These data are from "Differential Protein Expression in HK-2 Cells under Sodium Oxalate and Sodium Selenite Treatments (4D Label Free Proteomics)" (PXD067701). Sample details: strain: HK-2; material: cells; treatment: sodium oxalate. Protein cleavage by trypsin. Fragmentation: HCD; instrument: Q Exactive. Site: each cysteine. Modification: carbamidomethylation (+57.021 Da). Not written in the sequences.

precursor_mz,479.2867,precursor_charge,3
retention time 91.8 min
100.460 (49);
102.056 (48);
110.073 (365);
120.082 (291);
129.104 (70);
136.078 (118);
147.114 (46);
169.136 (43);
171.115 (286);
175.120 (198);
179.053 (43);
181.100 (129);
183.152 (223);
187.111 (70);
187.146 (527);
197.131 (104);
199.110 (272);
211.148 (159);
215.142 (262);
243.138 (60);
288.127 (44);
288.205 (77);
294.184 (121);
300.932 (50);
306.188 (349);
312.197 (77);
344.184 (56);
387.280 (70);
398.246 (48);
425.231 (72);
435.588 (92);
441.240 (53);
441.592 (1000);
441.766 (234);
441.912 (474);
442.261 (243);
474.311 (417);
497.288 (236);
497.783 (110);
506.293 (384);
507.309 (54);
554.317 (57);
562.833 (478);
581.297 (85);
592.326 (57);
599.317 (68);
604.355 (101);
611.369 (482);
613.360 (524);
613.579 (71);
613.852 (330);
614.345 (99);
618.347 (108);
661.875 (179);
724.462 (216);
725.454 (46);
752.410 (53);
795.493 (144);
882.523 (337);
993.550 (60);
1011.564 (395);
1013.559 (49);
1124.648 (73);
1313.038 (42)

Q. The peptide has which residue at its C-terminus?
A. R, arginine.

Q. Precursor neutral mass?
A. 1434.838 Da, where the mass equals 3 times (m/z − 1.00728).

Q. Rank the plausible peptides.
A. LPTIESAIHSVLR
Certainty: firm
Lower-ranked matches: none in contention

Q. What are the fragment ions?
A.
immonium E 102.056
immonium H 110.073
PT-CO internal 171.115
y1 175.120
PT-H2O internal 181.100
a2 183.152
SV internal 187.111
TI-CO internal 187.146
TI-H2O internal 197.131
PT internal 199.110
b2 211.148
TI internal 215.142
IE internal 243.138
y2 288.205
b3-H2O 294.184
y5²⁺ 306.188
b3 312.197
TIE internal 344.184
y3 387.280
y7²⁺ 398.246
PTIE internal 441.240
y12³⁺ 441.592
y8²⁺ 441.766
y4 474.311
y9-H2O²⁺ 497.288
y9-NH3²⁺ 497.783
y9²⁺ 506.293
b5 554.317
y10²⁺ 562.833
y11-H2O²⁺ 604.355
y5 611.369
y11²⁺ 613.360
y12²⁺ 661.875
y6 724.462
y7 795.493
y8 882.523
y9-H2O 993.550
y9 1011.564
y10 1124.648